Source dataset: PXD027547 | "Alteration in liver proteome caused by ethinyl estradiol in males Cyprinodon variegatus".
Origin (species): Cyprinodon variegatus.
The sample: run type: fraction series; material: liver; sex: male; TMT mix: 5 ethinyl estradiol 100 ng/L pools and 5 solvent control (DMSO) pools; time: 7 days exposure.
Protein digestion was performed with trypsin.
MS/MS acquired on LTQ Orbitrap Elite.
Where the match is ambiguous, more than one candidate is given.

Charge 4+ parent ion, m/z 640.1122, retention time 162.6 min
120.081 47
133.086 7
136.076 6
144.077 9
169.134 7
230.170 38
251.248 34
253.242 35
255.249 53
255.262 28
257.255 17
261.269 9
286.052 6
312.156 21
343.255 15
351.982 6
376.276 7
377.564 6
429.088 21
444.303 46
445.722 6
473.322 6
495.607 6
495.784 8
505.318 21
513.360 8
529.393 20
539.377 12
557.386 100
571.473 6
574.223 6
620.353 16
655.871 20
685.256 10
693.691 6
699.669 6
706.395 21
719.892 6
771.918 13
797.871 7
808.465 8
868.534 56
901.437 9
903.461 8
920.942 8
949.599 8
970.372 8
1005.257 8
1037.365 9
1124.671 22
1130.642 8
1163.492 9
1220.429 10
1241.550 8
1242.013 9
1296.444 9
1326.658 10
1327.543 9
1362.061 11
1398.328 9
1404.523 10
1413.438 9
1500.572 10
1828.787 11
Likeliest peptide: [+229.1629]-ITLPVDFMTADK[+229.1629]FDEK[+229.1629]
How sure: 0.99
Other candidates: n/a
Elemental formula: C109[13C]12H192N21[15N]3O33S; Mass error: +3.1 ppm; Backbone bonds with an ion: 10 of 15; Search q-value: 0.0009; Stretches of unproven order: P4-D6, A10-D11, K12-D14
Peaks accounted for:
y1: 376.276
y2: 505.318
y5: 1124.671
y7^2: 655.871
y8^2: 706.395
y9^2: 771.918
b1: 343.255
b2: 444.303
b3: 557.386
b6: 868.534
b3-H2O: 539.377
a3: 529.393
int. PVD: 312.156
imm F: 120.081
cleaved tag: 230.170